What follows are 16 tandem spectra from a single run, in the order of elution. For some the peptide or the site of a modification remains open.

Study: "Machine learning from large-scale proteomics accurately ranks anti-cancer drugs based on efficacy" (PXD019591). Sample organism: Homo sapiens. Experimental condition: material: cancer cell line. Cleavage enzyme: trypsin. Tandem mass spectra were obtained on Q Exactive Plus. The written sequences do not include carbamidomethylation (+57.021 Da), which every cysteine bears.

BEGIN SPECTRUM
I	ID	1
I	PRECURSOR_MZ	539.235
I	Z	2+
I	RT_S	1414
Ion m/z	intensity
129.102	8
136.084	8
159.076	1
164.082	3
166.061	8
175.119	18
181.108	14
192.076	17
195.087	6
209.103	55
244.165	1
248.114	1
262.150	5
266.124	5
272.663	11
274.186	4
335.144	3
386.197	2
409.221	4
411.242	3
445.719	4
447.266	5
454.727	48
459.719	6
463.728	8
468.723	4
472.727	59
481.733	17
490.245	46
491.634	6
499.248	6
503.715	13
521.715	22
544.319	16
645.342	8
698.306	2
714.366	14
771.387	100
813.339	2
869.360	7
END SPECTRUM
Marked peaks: 175.12 [y1+], 274.19 [y2+], 411.24 [y3+], 645.34 [y5+], 869.36 [y7+], 503.72 [y8++], 209.10 [b2+], 266.12 [b3+], 714.37 [y6-H3PO4+], 771.39 [y7-H3PO4+], 386.20 [y7-H3PO4++], 454.73 [y8-H3PO4++], 248.11 [b3-H2O+], 335.14 [b4-H3PO4+], 181.11 [a2+], 490.25 [parent-H3PO4++], 195.09 [internal HG]
Possible sequences:
- AHGS(+79.97)FSHVR [98%]
Calculated mass: 1076.4553 Da | Protein match: EH domain-binding protein 1-like protein 1 (EHBP1L1, Q8N3D4) | Species: Homo sapiens | Measured neutral mass: 1076.455 Da | Residues the ladder does not order: F5-S6

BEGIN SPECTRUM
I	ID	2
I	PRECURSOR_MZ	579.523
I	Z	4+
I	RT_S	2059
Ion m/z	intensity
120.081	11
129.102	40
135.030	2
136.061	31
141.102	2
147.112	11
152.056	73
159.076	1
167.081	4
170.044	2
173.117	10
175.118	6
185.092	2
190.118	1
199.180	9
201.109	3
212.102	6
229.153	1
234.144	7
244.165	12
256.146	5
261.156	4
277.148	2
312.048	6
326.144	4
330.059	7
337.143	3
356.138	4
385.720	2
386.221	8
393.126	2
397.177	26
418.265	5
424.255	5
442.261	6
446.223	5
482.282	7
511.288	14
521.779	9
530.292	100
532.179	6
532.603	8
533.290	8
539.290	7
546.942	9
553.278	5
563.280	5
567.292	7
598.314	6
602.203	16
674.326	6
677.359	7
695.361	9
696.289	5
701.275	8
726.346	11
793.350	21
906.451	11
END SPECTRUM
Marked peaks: 147.11 [y1+], 244.17 [y2+], 442.26 [y4+], 696.29 [y6+], 793.35 [y7+], 397.18 [y7++], 567.29 [b5+], 726.35 [b14++], 129.10 [y1-H2O+], 424.26 [y4-H2O+], 511.29 [y5-H3PO4+], 256.15 [y5-H3PO4++], 598.31 [y6-H3PO4+], 695.36 [y7-H3PO4+], 326.14 [internal PNN], 120.08 [imm(F)]
Possible sequences:
- KFSGFSAKPNNSGEAPSS(+79.97)PTPK [80%]
- KFSGFSAKPNNSGEAPSSPT(+79.97)PK [5%]
The fragments leave the site open.
Protein match: DNA ligase 3 (LIG3, P49916) | Species: Homo sapiens | Measured neutral mass: 2314.063 Da

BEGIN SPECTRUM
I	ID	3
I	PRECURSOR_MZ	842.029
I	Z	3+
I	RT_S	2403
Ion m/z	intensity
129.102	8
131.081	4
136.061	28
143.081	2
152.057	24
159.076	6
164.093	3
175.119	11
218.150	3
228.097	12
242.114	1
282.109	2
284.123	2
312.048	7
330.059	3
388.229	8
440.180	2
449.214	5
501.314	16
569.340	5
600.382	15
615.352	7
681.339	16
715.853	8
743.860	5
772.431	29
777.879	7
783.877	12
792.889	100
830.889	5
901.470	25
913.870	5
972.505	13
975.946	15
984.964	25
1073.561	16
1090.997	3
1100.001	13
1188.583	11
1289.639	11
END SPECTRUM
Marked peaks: 175.12 [y1+], 388.23 [y4+], 501.31 [y5+], 600.38 [y6+], 772.43 [y8+], 901.47 [y9+], 972.51 [y10+], 1073.56 [y11+], 1188.58 [y12+], 1289.64 [y13+], 984.96 [y19++], 1100.00 [y21++], 159.08 [b2+], 830.89 [y16-NH3++], 975.95 [y19-H2O++], 228.10 [b3-H3PO4+], 913.87 [b18-H3PO4++], 131.08 [a2+], 143.08 [internal AA]
Possible sequences:
- SAS(+79.97)TESGFHNHTDTAEGDVIAAAR [70%]
- SASTES(+79.97)GFHNHTDTAEGDVIAAAR [10%]
- SAST(+79.97)ESGFHNHTDTAEGDVIAAAR [10%]
- S(+79.97)ASTESGFHNHTDTAEGDVIAAAR [5%]
The fragments leave the site open.
Protein match: Amyloid-beta A4 precursor protein-binding family A member 1 (APBA1, Q02410) | Species: Homo sapiens | Measured neutral mass: 2523.065 Da

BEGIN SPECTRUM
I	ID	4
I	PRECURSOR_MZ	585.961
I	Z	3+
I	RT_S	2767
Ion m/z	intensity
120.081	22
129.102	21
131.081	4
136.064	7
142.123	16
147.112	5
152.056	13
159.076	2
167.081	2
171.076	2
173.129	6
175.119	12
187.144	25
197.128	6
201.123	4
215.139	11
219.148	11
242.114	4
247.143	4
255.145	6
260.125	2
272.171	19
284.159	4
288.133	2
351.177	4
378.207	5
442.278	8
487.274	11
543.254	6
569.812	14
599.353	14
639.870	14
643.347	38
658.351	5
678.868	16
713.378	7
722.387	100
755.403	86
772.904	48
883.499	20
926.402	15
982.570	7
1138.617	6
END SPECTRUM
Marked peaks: 175.12 [y1+], 272.17 [y2+], 442.28 [y4+], 658.35 [y6+], 755.40 [y7+], 378.21 [y7++], 883.50 [y8+], 982.57 [y9+], 215.14 [b2+], 255.15 [y2-NH3+], 1138.62 [y11-H3PO4+], 569.81 [y11-H3PO4++], 643.35 [y12-H3PO4++], 678.87 [y13-H3PO4++], 722.39 [y14-H3PO4++], 772.90 [y15-H3PO4++], 197.13 [b2-H2O+], 284.16 [b3-H2O+], 187.14 [a2+], 131.08 [internal SA-CO], 159.08 [internal SA], 242.11 [internal TSA-H2O], 260.13 [internal TSA], 120.08 [imm(F)]
Possible sequences:
- ITSAFS(+79.97)SVKPSEAVPR [70%]
- ITSAFSS(+79.97)VKPSEAVPR [30%]
The fragments leave the site open.
Protein match: Junctional cadherin 5-associated protein (JCAD, Q9P266) | Species: Homo sapiens | Measured neutral mass: 1754.861 Da

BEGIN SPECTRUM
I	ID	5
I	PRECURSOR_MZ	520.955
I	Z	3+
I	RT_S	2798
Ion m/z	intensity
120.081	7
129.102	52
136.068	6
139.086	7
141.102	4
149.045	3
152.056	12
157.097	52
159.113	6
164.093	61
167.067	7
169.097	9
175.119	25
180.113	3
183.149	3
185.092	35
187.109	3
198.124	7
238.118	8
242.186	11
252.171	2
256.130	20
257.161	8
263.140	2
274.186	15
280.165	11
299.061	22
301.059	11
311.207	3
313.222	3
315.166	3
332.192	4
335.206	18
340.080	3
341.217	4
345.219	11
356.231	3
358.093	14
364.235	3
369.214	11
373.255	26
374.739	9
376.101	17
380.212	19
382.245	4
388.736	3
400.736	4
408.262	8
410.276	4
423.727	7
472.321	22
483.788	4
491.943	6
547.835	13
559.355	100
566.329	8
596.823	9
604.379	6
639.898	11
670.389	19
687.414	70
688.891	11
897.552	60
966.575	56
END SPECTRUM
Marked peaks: 175.12 [y1+], 274.19 [y2+], 373.26 [y3+], 472.32 [y4+], 559.36 [y5+], 687.41 [y6+], 897.55 [y8+], 596.82 [y10++], 688.89 [y12++], 491.94 [y13+++], 185.09 [b2+], 256.13 [b3+], 369.21 [b4+], 257.16 [y2-NH3+], 356.23 [y3-NH3+], 670.39 [y6-NH3+], 335.21 [y6-H2O++], 966.58 [y9-H3PO4+], 483.79 [y9-H3PO4++], 547.84 [y10-H3PO4++], 604.38 [y11-H3PO4++], 639.90 [y12-H3PO4++], 238.12 [b3-H2O+], 566.33 [b6-H3PO4+], 332.19 [b7-H3PO4++], 388.74 [b8-H3PO4++], 157.10 [a2+], 341.22 [a4+], 141.10 [internal PA-CO], 159.11 [internal SV-CO], 169.10 [internal PA], 187.11 [internal SV], 242.19 [internal LK], 313.22 [internal ALK], 315.17 [internal QSV], 410.28 [internal PALK]
Possible sequences:
- SPALKS(+79.97)PLQSVVVR [99%]
Calculated mass: 1559.8436 Da | Protein match: Thyroid hormone receptor-associated protein 3 (THRAP3, Q9Y2W1) | Species: Homo sapiens | Measured neutral mass: 1559.843 Da | Residues the ladder does not order: K5-S6, P7-L8

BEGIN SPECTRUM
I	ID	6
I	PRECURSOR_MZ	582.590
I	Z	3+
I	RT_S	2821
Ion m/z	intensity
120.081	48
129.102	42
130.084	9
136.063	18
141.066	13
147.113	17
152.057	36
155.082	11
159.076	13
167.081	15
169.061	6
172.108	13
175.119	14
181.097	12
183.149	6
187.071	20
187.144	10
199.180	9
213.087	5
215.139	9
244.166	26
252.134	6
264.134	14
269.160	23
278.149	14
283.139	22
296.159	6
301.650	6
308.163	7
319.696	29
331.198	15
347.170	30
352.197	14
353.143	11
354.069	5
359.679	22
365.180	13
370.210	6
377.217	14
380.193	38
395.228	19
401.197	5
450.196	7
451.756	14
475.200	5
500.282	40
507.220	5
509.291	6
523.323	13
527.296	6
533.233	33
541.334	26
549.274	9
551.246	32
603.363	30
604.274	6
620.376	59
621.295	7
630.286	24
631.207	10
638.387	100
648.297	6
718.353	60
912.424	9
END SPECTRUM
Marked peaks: 147.11 [y1+], 244.17 [y2+], 621.30 [y5+], 718.35 [y6+], 359.68 [y6++], 549.27 [y10++], 187.07 [b2+], 354.07 [b3+], 129.10 [y1-H2O+], 130.08 [y1-NH3+], 507.22 [y4-NH3+], 523.32 [y5-H3PO4+], 604.27 [y5-NH3+], 620.38 [y6-H3PO4+], 451.76 [y9-H3PO4++], 500.28 [y10-H3PO4++], 169.06 [b2-H2O+], 353.14 [b4-H3PO4+], 450.20 [b5-H3PO4+], 551.25 [b6-H3PO4+], 631.21 [b6-H2O+], 648.30 [b7-H3PO4+], 159.08 [a2+], 252.13 [internal PPG], 278.15 [internal PPT-H2O], 283.14 [internal PGQ], 296.16 [internal PPT], 380.19 [internal PPGQ]
Possible sequences:
- GES(+79.97)PPTPPGQPPIS(+79.97)PK [95%]
Calculated mass: 1744.7474 Da | Protein match: Phosphatidylinositol 3,4,5-trisphosphate 5-phosphatase 1 (INPP5D, Q92835) | Species: Homo sapiens | Measured neutral mass: 1744.748 Da | Residues the ladder does not order: G1-E2, P4-T6, P7-Q10, P12-S14

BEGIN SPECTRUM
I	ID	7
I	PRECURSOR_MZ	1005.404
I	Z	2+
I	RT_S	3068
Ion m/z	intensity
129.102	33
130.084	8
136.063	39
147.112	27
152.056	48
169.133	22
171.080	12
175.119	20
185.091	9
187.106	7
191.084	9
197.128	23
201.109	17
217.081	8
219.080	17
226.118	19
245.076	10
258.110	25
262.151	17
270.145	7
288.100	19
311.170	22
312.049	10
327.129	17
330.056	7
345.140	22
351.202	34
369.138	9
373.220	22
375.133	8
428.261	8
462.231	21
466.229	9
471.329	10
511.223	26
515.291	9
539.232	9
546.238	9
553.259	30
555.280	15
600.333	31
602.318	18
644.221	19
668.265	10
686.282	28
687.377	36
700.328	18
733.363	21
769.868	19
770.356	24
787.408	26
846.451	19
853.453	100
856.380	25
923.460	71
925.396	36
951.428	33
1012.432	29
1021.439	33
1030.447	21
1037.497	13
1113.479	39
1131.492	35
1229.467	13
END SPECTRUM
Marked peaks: 147.11 [y1+], 351.20 [y3+], 466.23 [y4+], 553.26 [y5+], 700.33 [y6+], 1229.47 [y11+], 219.08 [b2+], 129.10 [y1-H2O+], 130.08 [y1-NH3+], 856.38 [y8-H3PO4+], 1030.45 [y10-H3PO4+], 1131.49 [y11-H3PO4+], 288.10 [b3-H2O+], 375.13 [b4-H2O+], 191.08 [a2+]
Possible sequences:
- MSSSTSSLTSSS(+79.97)SFSDGFK [40%]
- MSSSTSSLTSSSS(+79.97)FSDGFK [35%]
- MSSSTSSLTSS(+79.97)SSFSDGFK [15%]
- MSSSTSSLTS(+79.97)SSSFSDGFK [10%]
The fragments leave the site open.
Protein match: Protein TANC1 (TANC1, Q9C0D5) | Species: Homo sapiens | Measured neutral mass: 2008.793 Da

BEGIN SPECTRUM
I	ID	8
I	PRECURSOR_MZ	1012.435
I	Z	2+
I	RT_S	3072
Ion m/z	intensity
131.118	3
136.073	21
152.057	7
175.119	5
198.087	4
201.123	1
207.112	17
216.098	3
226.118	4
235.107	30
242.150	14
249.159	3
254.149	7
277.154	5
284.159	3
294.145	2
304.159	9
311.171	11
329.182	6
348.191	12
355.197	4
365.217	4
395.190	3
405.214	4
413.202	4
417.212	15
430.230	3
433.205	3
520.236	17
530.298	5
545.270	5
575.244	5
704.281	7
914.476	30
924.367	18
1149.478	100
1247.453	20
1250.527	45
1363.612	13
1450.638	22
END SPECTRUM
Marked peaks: 175.12 [y1+], 304.16 [y2+], 433.21 [y3+], 520.24 [y4+], 1247.45 [y10+], 235.11 [b2+], 348.19 [b3+], 704.28 [y6-H3PO4+], 924.37 [y8-H3PO4+], 1149.48 [y10-H3PO4+], 575.24 [y10-H3PO4++], 1250.53 [y11-H3PO4+], 1363.61 [y12-H3PO4+], 1450.64 [y13-H3PO4+], 545.27 [b5-H2O+], 207.11 [a2+], 198.09 [internal QS-H2O], 201.12 [internal SI], 216.10 [internal QS], 226.12 [internal PQ], 242.15 [internal LQ], 249.16 [internal YL-CO], 277.15 [internal YL], 311.17 [internal LQS-H2O], 329.18 [internal LQS], 405.21 [internal YLQ], 430.23 [internal QSIT], 136.07 [imm(Y)]
Possible sequences:
- AYLQSITPQGYS(+79.97)DSEER [98%]
Calculated mass: 2022.8572 Da | Protein match: Zinc finger E-box-binding homeobox 2 (ZEB2, O60315) | Species: Homo sapiens | Measured neutral mass: 2022.855 Da | Residues the ladder does not order: A1-Y2, Q4-T7, P8-D13

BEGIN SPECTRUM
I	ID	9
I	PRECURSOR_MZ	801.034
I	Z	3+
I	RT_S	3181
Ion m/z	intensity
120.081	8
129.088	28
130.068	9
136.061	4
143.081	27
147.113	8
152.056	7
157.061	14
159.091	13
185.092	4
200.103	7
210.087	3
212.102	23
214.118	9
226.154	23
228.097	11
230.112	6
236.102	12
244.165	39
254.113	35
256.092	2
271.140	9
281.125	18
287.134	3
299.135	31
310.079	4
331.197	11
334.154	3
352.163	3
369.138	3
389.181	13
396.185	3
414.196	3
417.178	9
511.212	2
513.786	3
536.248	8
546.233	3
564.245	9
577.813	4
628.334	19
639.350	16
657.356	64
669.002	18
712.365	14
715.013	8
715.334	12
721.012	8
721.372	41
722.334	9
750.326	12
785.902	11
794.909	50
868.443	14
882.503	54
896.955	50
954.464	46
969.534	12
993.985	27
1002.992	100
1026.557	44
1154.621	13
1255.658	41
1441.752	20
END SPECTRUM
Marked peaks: 147.11 [y1+], 244.17 [y2+], 331.20 [y3+], 657.36 [y7+], 882.50 [y9+], 969.53 [y10+], 1026.56 [y11+], 513.79 [y11++], 1154.62 [y12+], 577.81 [y12++], 1255.66 [y13+], 628.33 [y13++], 1441.75 [y14+], 721.37 [y14++], 794.91 [y15++], 868.44 [y16++], 896.96 [y17++], 954.46 [y18++], 1002.99 [y19++], 143.08 [b2+], 230.11 [b3+], 226.15 [y2-H2O+], 639.35 [y7-H2O+], 712.37 [y14-H2O++], 785.90 [y15-H2O++], 993.99 [y19-H2O++], 212.10 [b3-H2O+], 299.14 [b4-H3PO4+], 396.19 [b5-H3PO4+], 511.21 [b6-H3PO4+], 185.09 [internal SP], 287.13 [internal TQG], 334.15 [internal FW], 352.16 [internal GFF], 414.20 [internal PGTAS], 417.18 [internal PDGF], 564.25 [internal PDGFF], 750.33 [internal PDGFFW], 120.08 [imm(F)], 159.09 [imm(W)]
Possible sequences:
- AASS(+79.97)PDGFFWTQGSPKPGTASPK [60%]
- AAS(+79.97)SPDGFFWTQGSPKPGTASPK [35%]
The fragments leave the site open.
Protein match: Inactive tyrosine-protein kinase PRAG1 (PRAG1, Q86YV5) | Species: Homo sapiens | Measured neutral mass: 2400.080 Da

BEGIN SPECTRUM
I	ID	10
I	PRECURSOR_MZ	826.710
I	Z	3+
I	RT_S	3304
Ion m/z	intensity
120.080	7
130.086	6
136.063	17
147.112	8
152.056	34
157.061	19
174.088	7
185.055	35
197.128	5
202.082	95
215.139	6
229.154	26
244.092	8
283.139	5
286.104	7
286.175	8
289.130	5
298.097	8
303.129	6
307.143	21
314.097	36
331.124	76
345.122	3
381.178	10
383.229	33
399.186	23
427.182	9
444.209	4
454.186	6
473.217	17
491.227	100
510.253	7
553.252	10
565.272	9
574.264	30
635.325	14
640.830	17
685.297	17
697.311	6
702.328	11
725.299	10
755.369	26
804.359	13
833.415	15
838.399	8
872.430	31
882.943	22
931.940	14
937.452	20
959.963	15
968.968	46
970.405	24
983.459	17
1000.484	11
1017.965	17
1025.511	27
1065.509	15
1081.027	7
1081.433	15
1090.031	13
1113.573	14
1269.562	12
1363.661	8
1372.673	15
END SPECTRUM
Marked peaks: 147.11 [y1+], 307.14 [y2+], 491.23 [y4+], 970.41 [y8+], 804.36 [y13++], 931.94 [y16++], 1017.97 [y18++], 202.08 [b2+], 331.12 [b3+], 444.21 [b4+], 130.09 [y1-NH3+], 289.13 [y2-H2O+], 473.22 [y4-H2O+], 574.26 [y5-H3PO4+], 702.33 [y6-H3PO4+], 872.43 [y8-H3PO4+], 1000.48 [y9-H3PO4+], 1081.43 [y9-NH3+], 1113.57 [y10-H3PO4+], 1372.67 [y12-H3PO4+], 755.37 [y13-H3PO4++], 833.42 [y15-H3PO4++], 882.94 [y16-H3PO4++], 968.97 [y18-H3PO4++], 1025.51 [y19-H3PO4++], 1090.03 [y20-H3PO4++], 185.06 [b2-NH3+], 314.10 [b3-NH3+], 427.18 [b4-NH3+], 697.31 [b7-H2O+], 174.09 [a2+], 303.13 [a3+], 244.09 [internal NE], 298.10 [internal HC], 345.12 [internal PSC], 454.19 [internal GVHC]
Possible sequences:
- SNELGDVGVHCVLQGLQT(+79.97)PSCK [98%]
Calculated mass: 2477.1080 Da | Protein match: Ribonuclease inhibitor (RNH1, P13489) | Species: Homo sapiens | Measured neutral mass: 2477.108 Da | Residues the ladder does not order: S1-N2, G5-D6, V7-V9, H10-Q14, G15-T18, P19-S20

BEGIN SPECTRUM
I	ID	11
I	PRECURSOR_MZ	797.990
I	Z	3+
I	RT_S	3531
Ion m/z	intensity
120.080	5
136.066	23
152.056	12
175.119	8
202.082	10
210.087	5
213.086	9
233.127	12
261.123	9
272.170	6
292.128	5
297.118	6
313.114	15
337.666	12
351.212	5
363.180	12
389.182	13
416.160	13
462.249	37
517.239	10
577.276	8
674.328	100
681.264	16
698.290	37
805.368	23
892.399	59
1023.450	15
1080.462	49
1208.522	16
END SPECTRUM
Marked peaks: 175.12 [y1+], 363.18 [y3+], 462.25 [y4+], 577.28 [y5+], 674.33 [y6+], 337.67 [y6++], 805.37 [y7+], 892.40 [y8+], 1023.45 [y9+], 1080.46 [y10+], 1208.52 [y11+], 202.08 [b2+], 416.16 [b4-H3PO4+], 698.29 [b7-H3PO4+], 213.09 [internal PD], 233.13 [internal PY-CO], 261.12 [internal PY], 292.13 [internal YQ], 389.18 [internal PYQ], 517.24 [internal PYQQ]
Possible sequences:
- NSMT(+79.97)PNAPYQQGMSMPDVMGR [90%]
- NS(+79.97)MTPNAPYQQGMSMPDVMGR [5%]
The fragments leave the site open.
Calculated mass: 2390.9517 Da | Protein match: AT-rich interactive domain-containing protein 1B (ARID1B, Q8NFD5) | Species: Homo sapiens | Measured neutral mass: 2390.948 Da | Residues the ladder does not order: N1-S2, M3-Q10, M19-G20

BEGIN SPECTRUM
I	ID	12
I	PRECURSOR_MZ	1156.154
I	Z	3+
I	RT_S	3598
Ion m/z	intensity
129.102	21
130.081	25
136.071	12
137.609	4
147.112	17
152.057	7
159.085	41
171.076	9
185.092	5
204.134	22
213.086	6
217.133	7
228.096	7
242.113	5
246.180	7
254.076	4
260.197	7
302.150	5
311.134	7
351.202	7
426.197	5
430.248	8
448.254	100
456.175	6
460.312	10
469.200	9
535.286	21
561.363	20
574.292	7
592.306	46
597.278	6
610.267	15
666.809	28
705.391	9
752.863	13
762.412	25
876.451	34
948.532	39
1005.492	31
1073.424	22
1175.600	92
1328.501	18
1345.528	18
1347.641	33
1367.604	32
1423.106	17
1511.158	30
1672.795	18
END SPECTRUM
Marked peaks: 147.11 [y1+], 204.13 [y2+], 351.20 [y3+], 448.25 [y4+], 535.29 [y5+], 592.31 [y6+], 705.39 [y7+], 762.41 [y8+], 876.45 [y9+], 1005.49 [y10+], 1175.60 [y12+], 1347.64 [y14+], 129.10 [y1-H2O+], 574.29 [y6-H2O+], 228.10 [b3-H3PO4+], 185.09 [internal SP], 213.09 [internal DP], 242.11 [internal GSP], 302.15 [internal PFG]
Possible sequences:
- ASS(+79.97)TGTESSDDFEERDPDLGDGLENGLGSPFGK [20%]
- AS(+79.97)STGTESSDDFEERDPDLGDGLENGLGSPFGK [15%]
- ASSTGTES(+79.97)SDDFEERDPDLGDGLENGLGSPFGK [15%]
- ASSTGTESS(+79.97)DDFEERDPDLGDGLENGLGSPFGK [15%]
The fragments leave the site open.
Measured neutral mass: 3465.440 Da

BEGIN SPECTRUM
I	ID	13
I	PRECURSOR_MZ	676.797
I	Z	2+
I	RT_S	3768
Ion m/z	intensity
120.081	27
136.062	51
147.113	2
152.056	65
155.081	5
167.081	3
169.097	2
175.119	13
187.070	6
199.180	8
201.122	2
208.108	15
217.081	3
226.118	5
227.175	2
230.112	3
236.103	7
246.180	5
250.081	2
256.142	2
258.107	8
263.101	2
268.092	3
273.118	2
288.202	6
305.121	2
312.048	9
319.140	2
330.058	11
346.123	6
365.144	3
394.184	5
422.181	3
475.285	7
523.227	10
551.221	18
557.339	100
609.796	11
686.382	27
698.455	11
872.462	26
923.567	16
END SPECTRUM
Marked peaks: 175.12 [y1+], 288.20 [y2+], 557.34 [y5+], 686.38 [y6+], 872.46 [y7+], 217.08 [b2+]
Possible sequences:
- (+42.01)-SSS(+79.97)PWEPATLR [95%]
Calculated mass: 1351.5809 Da | Protein match: Sterol carrier protein 2 (SCP2, P22307) | Species: Homo sapiens | Measured neutral mass: 1351.579 Da | Residues the ladder does not order: S1-S2, S3-P4, P7-T9

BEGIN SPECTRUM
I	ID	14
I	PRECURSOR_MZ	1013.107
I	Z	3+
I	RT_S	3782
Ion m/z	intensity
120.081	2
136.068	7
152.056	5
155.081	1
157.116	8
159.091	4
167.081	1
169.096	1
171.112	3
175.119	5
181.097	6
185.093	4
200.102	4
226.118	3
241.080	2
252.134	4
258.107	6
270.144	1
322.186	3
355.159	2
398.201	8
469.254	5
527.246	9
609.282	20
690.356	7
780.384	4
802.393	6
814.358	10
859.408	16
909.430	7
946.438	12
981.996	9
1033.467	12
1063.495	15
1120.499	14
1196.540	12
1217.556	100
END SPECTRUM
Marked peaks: 175.12 [y1+], 322.19 [y2+], 469.25 [y3+], 802.39 [y6+], 859.41 [y7+], 946.44 [y8+], 1033.47 [y9+], 1120.50 [y10+], 1217.56 [y11+], 609.28 [y11++], 1063.50 [y20++], 814.36 [b9-H3PO4+], 1196.54 [b13-H3PO4+], 167.08 [internal PS-H2O], 171.11 [internal IG], 185.09 [internal PS], 200.10 [internal AQ], 252.13 [internal PTA-H2O], 258.11 [internal QE], 270.14 [internal PTA], 355.16 [internal QEP], 398.20 [internal PTAQ], 527.25 [internal PTAQE], 120.08 [imm(F)]
Possible sequences:
- AIGSGESET(+79.97)PPSTPTAQEPSSSGGFEFFR [35%]
- AIGSGES(+79.97)ETPPSTPTAQEPSSSGGFEFFR [25%]
- AIGS(+79.97)GESETPPSTPTAQEPSSSGGFEFFR [25%]
The fragments leave the site open.
Protein match: Guanine nucleotide exchange factor subunit RIC1 (RIC1, Q4ADV7) | Species: Homo sapiens | Measured neutral mass: 3036.299 Da

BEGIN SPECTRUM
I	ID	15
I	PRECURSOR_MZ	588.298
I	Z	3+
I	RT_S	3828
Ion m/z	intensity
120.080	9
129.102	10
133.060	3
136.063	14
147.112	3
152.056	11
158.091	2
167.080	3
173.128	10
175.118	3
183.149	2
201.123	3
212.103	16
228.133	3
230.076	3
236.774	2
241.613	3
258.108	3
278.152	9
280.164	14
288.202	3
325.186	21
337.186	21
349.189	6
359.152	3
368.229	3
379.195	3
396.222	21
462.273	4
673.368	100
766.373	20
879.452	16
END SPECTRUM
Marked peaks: 147.11 [y1+], 278.15 [y2+], 349.19 [y3+], 462.27 [y4+], 673.37 [y6+], 337.19 [y6++], 129.10 [y1-H2O+], 167.08 [b2-H3PO4+], 280.16 [b3-H3PO4+], 766.37 [b7-H3PO4+], 879.45 [b8-H3PO4+], 212.10 [internal PN], 228.13 [internal NL], 258.11 [internal QE], 325.19 [internal IPN], 359.15 [internal TQE], 396.22 [internal PNLA]
Possible sequences:
- S(+79.97)PLTQEQLIPNLAMK [98%]
Calculated mass: 1761.8736 Da | Protein match: E3 ubiquitin-protein ligase CHIP (STUB1, Q9UNE7) | Species: Homo sapiens | Measured neutral mass: 1761.872 Da | Residues the ladder does not order: S1-I9, P10-N11

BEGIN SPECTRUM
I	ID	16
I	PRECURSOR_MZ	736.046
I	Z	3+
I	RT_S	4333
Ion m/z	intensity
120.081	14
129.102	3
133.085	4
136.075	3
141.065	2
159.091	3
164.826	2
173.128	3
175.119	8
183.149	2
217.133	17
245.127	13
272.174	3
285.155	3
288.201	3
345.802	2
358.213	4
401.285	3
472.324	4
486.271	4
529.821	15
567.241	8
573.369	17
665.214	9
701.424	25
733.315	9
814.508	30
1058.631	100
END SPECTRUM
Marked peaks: 175.12 [y1+], 288.20 [y2+], 401.29 [y3+], 472.32 [y4+], 573.37 [y5+], 701.42 [y6+], 814.51 [y7+], 1058.63 [y9+], 529.82 [y9++], 665.21 [b5+], 567.24 [b5-H3PO4+], 217.13 [internal PF-CO], 245.13 [internal PF], 358.21 [internal IPF], 486.27 [internal PFLQ], 120.08 [imm(F)]
Possible sequences:
- (-17.03)-QKS(+79.97)EEPSVSIPFLQTALLR [90%]
Calculated mass: 2205.1083 Da | Protein match: Centrosomal protein of 170 kDa (CEP170, Q5SW79) | Species: Homo sapiens | Measured neutral mass: 2205.116 Da | Residues the ladder does not order: Q1-E5, P6-I10, P11-F12